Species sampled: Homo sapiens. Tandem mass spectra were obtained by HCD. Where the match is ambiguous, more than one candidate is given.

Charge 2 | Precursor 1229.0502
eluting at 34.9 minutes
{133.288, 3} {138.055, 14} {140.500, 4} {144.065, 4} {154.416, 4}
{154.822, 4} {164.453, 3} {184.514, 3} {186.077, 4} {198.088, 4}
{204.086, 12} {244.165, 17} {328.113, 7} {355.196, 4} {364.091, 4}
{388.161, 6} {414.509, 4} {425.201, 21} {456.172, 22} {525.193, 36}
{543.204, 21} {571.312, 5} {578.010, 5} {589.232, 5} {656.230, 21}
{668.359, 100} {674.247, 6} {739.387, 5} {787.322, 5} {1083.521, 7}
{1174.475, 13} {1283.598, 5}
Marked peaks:
244.165: y2
328.113: b3
355.196: y3-H2O
388.161: IC[+57.0215]N internal
425.201: PPTE internal
456.172: b4
525.193: b5-H2O
543.204: b5
571.312: y5
656.230: b6-H2O
668.359: y6
674.247: b6
739.387: y7
787.322: b7
1083.521: y10
1174.475: b10
1283.598: y12
Match: [-17.0265]-QTDQSMIC[+57.0215]NLAESEQAPPTEPK, 99%
Mods: cyclisation to pyroglutamate on the N-terminus and carbamidomethylation on C8 | Chemical formula: C101H161N27O40S2 | Theoretical neutral mass: 2456.0836 Da | Precursor mass error: +0.9 ppm | From protein: Amphiphysin (AMPH, P49418) | Protein's organism: Homo sapiens | Order not fixed by the main ion series: Q1-D3, C8-L10, A11-E12, S13-Q15, P18-E20, P21-K22